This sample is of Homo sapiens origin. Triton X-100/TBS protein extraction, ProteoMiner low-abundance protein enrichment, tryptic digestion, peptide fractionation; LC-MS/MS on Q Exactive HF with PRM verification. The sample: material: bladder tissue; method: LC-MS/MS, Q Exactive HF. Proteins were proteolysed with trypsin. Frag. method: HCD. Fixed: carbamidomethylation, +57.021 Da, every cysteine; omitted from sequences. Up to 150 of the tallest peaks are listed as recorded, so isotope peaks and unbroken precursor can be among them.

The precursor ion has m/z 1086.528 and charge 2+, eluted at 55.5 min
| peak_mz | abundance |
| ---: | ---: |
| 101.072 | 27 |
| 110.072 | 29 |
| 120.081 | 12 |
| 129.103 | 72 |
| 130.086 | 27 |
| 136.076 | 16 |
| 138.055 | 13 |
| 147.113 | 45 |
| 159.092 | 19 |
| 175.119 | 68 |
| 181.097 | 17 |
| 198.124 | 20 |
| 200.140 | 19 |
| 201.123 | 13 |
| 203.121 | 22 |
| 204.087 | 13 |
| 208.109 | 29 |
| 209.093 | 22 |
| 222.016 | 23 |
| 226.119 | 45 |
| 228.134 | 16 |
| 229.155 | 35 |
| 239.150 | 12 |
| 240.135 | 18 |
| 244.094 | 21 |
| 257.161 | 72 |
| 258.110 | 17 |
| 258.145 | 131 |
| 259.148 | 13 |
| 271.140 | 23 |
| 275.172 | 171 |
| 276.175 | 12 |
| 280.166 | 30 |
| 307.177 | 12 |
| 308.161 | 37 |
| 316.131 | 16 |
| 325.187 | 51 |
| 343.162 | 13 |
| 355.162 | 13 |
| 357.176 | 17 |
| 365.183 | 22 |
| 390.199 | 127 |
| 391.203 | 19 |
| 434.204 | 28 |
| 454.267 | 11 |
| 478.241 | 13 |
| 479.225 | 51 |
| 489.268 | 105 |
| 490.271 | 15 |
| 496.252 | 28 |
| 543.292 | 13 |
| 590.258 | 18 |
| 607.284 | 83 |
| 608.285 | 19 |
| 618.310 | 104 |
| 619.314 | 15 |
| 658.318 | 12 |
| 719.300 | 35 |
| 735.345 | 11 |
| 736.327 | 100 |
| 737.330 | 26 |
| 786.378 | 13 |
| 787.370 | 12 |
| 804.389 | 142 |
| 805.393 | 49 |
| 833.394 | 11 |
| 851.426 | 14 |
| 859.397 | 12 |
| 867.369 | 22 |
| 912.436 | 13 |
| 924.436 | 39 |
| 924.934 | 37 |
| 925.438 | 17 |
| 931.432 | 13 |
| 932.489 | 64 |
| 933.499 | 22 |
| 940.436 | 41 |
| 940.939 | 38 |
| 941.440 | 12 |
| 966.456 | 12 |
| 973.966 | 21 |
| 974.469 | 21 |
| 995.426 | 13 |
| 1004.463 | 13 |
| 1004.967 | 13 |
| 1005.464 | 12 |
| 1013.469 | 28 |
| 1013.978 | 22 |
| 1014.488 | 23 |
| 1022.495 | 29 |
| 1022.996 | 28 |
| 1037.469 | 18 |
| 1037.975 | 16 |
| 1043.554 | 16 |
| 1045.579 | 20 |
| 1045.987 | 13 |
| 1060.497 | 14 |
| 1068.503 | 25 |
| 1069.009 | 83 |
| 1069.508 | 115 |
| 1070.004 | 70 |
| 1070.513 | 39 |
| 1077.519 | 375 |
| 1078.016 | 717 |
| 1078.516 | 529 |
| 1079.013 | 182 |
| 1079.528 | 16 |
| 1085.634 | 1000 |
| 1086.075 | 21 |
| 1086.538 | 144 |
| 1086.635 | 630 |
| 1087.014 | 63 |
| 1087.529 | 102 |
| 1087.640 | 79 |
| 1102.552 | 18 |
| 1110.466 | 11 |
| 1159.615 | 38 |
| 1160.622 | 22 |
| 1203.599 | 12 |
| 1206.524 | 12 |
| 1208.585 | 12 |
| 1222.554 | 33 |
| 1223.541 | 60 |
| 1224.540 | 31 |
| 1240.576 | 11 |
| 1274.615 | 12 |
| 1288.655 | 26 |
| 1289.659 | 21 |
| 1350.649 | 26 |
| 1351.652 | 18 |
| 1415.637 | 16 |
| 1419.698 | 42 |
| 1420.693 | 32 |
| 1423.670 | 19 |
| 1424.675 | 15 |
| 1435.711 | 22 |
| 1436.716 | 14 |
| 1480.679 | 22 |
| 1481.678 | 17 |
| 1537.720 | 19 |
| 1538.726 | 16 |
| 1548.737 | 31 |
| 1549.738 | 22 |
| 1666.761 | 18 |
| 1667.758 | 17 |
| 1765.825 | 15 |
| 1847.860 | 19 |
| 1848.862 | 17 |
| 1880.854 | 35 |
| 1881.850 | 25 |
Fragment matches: 147.113 is y1, 275.172 is y2, 390.199 is y3, 489.268 is y4, 618.310 is y5, 804.389 is y6, 932.489 is y7, 1159.615 is y9, 1288.655 is y10, 1419.698 is y11, 1548.737 is y12, 1847.860 is y15, 924.436 is y15 2+, 973.966 is y16 2+, 1022.495 is y17 2+, 226.119 is b2, 325.187 is b3, 496.252 is b5, 1013.469 is b17 2+, 129.103 is y1-H2O, 130.086 is y1-NH3, 257.161 is y2-H2O, 258.145 is y2-NH3, 786.378 is y6-H2O, 787.370 is y6-NH3, 208.109 is b2-H2O, 209.093 is b2-NH3, 307.177 is b3-H2O, 308.161 is b3-NH3, 365.183 is b4-NH3, 478.241 is b5-H2O, 479.225 is b5-NH3, 607.284 is b6-NH3, 735.345 is b7-H2O, 736.327 is b7-NH3, 867.369 is b8-NH3, 995.426 is b9-H2O, 1222.554 is b11-H2O, 1223.541 is b11-NH3, 1350.649 is b12-H2O, 1537.720 is b13-NH3, 1666.761 is b14-NH3, 833.394 is b14-H2O 2+, 1765.825 is b15-NH3, 1880.854 is b16-NH3, 940.436 is b16-H2O 2+, 1004.463 is b17-H2O 2+, 101.072 is a1, 198.124 is a2, 1077.519 is parent-H2O 2+, 1078.016 is parent-NH3 2+, 200.140 is internal-NL-CO, 228.134 is internal-NL, 244.094 is internal-EN, 258.110 is internal-QE, 271.140 is internal-VGN, 316.131 is internal-WE, 343.162 is internal-VDQ, 357.176 is internal-ENL, 543.292 is internal-KWEV, 159.092 is Imm-W, 259.148 is y2-NH3 iso1, 276.175 is y2 iso1, 391.203 is y3 iso1, 490.271 is y4 iso1, 608.285 is b6-NH3 iso1, 619.314 is y5 iso1, 737.330 is b7-NH3 iso1, 805.393 is y6 iso1, 924.934 is y15 2+ iso1, 925.438 is y15 2+ iso2, 933.499 is y7 iso1, 940.939 is b16-H2O 2+ iso1, 941.440 is b16-H2O 2+ iso2, 974.469 is y16 2+ iso1, 1004.967 is b17-H2O 2+ iso1, 1005.464 is b17-H2O 2+ iso2, 1013.978 is b17 2+ iso1, 1014.488 is b17 2+ iso2, 1022.996 is y17 2+ iso1, 1078.516 is parent-NH3 2+ iso1, 1079.013 is parent-NH3 2+ iso2, 1160.622 is y9 iso1, 1224.540 is b11-NH3 iso1, 1289.659 is y10 iso1, 1351.652 is b12-H2O iso1, 1420.693 is y11 iso1, 1538.726 is b13-NH3 iso1, 1549.738 is y12 iso1, 1667.758 is b14-NH3 iso1, 1848.862 is y15 iso1, 1881.850 is b16-NH3 iso1
Call: QPVGNQEMENLKWEVDQK
Certainty: 99%
Mods: none
Molecular formula: C93H146N26O32S
Calculated monoisotopic mass: 2171.0317 Da
Explained intensity: 60%
Bond coverage: 15 of 17
Taxon: Homo sapiens
Measured neutral mass: 2171.041 Da
Order not fixed by the main ion series: G4-N5, N10-L11